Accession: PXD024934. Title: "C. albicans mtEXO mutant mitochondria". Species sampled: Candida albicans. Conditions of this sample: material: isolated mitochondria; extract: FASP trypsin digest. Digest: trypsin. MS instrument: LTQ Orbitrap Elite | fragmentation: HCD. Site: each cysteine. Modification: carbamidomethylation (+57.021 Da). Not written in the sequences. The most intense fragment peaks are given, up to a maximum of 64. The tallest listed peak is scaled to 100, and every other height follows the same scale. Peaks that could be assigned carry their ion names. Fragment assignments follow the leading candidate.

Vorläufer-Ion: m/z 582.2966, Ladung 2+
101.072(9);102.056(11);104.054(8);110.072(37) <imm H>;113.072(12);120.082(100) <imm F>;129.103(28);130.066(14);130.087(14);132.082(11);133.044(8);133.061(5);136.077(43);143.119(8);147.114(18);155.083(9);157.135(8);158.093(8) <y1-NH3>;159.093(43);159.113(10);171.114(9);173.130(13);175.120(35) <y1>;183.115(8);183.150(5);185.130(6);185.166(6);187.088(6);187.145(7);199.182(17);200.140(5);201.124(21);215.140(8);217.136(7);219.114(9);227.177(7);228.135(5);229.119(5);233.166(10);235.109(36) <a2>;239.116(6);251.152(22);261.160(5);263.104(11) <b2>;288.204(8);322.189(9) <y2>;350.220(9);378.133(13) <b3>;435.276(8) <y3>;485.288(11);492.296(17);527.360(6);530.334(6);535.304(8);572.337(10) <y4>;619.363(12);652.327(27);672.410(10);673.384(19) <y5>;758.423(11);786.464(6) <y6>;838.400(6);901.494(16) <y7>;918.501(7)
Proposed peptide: DFDITHIFR (prob. 0.99)
Formula: C54H78N14O15
Monoisotopic mass: 1162.5771 Da
Precursor error: +1.3 ppm
Share of listed intensity explained: 35%
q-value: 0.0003
Protein's organism: Candida albicans
Observed mass: 1162.579 Da
Further peaks fit a co-eluting peptide: LHVANLGDSWCGLFR (3+), giving b2 251.152, b3 350.220, y4 492.296, b5 535.304, y5 652.327